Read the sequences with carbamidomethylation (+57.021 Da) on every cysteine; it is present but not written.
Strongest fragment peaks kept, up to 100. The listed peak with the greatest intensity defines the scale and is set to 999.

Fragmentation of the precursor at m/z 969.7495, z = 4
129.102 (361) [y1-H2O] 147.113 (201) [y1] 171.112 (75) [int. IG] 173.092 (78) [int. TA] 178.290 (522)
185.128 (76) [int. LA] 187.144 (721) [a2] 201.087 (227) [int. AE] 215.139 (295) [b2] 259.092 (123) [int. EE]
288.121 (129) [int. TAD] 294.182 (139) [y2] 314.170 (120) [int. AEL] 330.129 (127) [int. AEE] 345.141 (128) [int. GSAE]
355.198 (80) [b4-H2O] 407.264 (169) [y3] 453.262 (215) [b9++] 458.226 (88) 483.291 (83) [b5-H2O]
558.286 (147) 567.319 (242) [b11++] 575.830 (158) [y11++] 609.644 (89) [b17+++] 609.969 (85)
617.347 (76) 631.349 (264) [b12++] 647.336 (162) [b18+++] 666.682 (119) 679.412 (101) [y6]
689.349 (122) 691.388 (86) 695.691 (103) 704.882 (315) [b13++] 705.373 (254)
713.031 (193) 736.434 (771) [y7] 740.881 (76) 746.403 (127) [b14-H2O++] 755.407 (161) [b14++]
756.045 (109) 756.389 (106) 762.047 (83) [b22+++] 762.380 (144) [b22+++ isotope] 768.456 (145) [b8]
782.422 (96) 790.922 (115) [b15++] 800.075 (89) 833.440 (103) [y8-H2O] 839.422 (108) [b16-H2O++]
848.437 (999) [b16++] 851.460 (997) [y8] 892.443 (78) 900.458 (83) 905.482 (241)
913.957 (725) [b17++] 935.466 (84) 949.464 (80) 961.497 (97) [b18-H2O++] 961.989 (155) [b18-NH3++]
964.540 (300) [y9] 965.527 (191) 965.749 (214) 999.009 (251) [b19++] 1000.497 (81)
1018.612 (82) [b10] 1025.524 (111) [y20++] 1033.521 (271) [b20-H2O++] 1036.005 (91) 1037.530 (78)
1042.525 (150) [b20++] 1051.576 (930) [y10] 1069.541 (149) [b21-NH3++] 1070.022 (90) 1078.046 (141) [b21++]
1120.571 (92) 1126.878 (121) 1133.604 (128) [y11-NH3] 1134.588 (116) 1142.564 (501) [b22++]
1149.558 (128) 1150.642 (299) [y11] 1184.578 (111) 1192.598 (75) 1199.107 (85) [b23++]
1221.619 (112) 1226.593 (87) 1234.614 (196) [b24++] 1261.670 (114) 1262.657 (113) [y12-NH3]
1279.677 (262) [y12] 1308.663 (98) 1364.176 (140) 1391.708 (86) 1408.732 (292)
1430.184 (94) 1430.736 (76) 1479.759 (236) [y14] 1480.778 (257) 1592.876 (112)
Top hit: TIGTKPVAHIDQFTADMLGSAELAEEVSLN(deam)GSGKLFK [very strong]
Mass error: +0.7 ppm
Intensity explained: 71%
Cleavages seen: 28 of 36
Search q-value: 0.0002
Protein: T-complex protein 1 subunit delta (Cct4, P80315)
Location: 339-375
Organism: Mus musculus
Precursor neutral mass: 3874.969 Da
Order taken from the database: T1-I2, G3-A8, S32-K34

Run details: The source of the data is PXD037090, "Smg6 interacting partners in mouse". This one is from Mus musculus. The study asks how the NMD endonuclease SMG6 acts in male germ cells and whether it links to the chromatoid body and the piRNA pathway. Testis lysates from adult mice were immunoprecipitated with anti-SMG6, anti-SMG7 or rabbit IgG control, and the bound proteins were identified by mass spectrometry. Experimental condition: material: chromatoid body from testis; genotype: control (Smg6 floxed, Ngn3-Cre negative); extract: DDX4 immunoprecipitation (chromatoid body isolation). Peptides were produced with trypsin as the protease. Mass spectrometer LTQ Orbitrap Elite, fragmentation HCD.